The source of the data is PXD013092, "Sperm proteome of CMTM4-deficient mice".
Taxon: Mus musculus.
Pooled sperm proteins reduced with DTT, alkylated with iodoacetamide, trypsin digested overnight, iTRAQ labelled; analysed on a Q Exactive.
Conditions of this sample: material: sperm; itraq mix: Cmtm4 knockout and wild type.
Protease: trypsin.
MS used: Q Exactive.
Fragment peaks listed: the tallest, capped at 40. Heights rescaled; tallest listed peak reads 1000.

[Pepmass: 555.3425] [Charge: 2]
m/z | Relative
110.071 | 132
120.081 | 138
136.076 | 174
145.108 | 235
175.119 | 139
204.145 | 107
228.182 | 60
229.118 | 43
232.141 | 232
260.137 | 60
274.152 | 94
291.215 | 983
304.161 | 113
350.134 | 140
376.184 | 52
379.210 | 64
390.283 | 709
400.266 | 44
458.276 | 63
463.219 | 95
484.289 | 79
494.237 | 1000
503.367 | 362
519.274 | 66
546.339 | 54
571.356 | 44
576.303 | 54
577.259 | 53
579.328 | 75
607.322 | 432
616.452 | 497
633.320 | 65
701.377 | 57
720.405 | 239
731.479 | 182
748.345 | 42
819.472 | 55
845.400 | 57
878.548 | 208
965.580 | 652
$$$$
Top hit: [iTRAQ4plex]-SFDLLVK[iTRAQ4plex]
How sure: 0.99
Alternatives: n/a
PTMs: an iTRAQ 4-plex tag on the N-terminus and an iTRAQ 4-plex tag on K7
Theoretical neutral mass: 1108.6736 Da
Error: -2.8 ppm
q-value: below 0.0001
From protein: Calcyclin-binding protein (Cacybp, Q9CXW3)
Taxon: Mus musculus
Precursor neutral mass: 1108.670 Da
Ion assignments:
291.215 y1+
390.283 y2+
503.367 y3+
616.452 y4+
731.479 y5+
878.548 y6+
232.141 b1+
379.210 b2+
494.237 b3+
607.322 b4+
720.405 b5+
819.472 b6+
204.145 a1+
579.328 a4+
546.339 parent-H2O++
229.118 internal DL
376.184 internal FDL
120.081 imm F
145.108 whole tag